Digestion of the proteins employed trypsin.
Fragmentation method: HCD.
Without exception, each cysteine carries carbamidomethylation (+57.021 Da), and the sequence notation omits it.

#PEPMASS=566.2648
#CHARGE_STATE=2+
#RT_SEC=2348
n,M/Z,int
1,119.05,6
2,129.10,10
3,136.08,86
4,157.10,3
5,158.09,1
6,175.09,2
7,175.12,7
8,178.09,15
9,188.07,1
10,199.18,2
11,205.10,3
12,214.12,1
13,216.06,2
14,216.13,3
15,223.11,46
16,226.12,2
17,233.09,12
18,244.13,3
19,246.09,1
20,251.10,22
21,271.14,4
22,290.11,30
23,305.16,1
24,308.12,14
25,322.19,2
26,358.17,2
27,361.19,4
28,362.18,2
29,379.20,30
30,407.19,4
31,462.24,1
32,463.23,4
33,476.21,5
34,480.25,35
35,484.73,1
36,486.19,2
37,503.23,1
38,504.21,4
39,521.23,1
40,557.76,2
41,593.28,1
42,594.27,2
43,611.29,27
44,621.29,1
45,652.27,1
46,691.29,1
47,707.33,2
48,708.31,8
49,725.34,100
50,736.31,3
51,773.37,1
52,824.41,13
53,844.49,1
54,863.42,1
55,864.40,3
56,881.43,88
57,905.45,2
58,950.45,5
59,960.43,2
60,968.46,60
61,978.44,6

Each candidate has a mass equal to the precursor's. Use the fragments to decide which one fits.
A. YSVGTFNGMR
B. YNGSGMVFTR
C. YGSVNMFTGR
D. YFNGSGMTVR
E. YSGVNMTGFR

Option E.

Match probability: 99%
Explained peaks:
mz,ion
129.10,int GV-CO
136.08,imm(Y)
157.10,int GV
158.09,y1-NH3
175.12,y1
205.10,int GF
214.12,int VN
223.11,a2
226.12,int SGV-H2O
233.09,b2-H2O
244.13,int SGV
246.09,int NM
251.10,b2
271.14,int GVN
290.11,b3-H2O
305.16,y2-NH3
308.12,b3
322.19,y2
358.17,int SGVN
362.18,y3-NH3
407.19,b4
462.24,y4-H2O
463.23,y4-NH3
480.25,y4
484.73,y9²⁺
504.21,b5-NH3
521.23,b5
593.28,y5-H2O
594.27,y5-NH3
611.29,y5
652.27,b6
707.33,y6-H2O
708.31,y6-NH3
725.34,y6
824.41,y7
863.42,y8-H2O
864.40,y8-NH3
881.43,y8
950.45,y9-H2O
968.46,y9